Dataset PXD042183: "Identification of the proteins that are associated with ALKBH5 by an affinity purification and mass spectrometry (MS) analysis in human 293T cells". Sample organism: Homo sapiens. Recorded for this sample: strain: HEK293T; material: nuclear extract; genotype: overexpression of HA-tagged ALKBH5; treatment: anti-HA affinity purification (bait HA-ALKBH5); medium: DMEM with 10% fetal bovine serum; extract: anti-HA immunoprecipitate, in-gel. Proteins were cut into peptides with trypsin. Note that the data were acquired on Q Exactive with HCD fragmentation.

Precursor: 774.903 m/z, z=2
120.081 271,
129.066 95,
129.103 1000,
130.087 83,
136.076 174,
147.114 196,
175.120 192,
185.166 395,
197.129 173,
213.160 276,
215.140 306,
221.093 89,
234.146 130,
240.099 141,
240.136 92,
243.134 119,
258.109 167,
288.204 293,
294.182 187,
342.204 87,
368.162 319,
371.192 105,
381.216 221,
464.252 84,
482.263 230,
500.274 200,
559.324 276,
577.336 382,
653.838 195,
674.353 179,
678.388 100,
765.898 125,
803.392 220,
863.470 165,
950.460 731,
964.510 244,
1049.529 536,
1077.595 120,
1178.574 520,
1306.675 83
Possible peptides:
- ELKEVFEDAAEIR	0.99
Formula: C68H109N17O24
Backbone bonds with an ion: 9 of 12
Protein: Nucleolin (NCL, P19338)
Location: 408-420
Species: Homo sapiens
Measured neutral mass: 1547.791 Da
Termini: one end was not made by the enzyme
Fragment matches:
175.120 → y1 +R
288.204 → y2 +I
559.324 → y5 +AAE
674.353 → y6 +D
803.392 → y7 +E
950.460 → y8 +F
1049.529 → y9 +V
1178.574 → y10 +E
1306.675 → y11 +K
653.838 → y11^2+
243.134 → b2 +EL
500.274 → b4 +KE
482.263 → b4-18
215.140 → a2
765.898 → p-18^2+
258.109 → internal DAA
120.081 → immonium F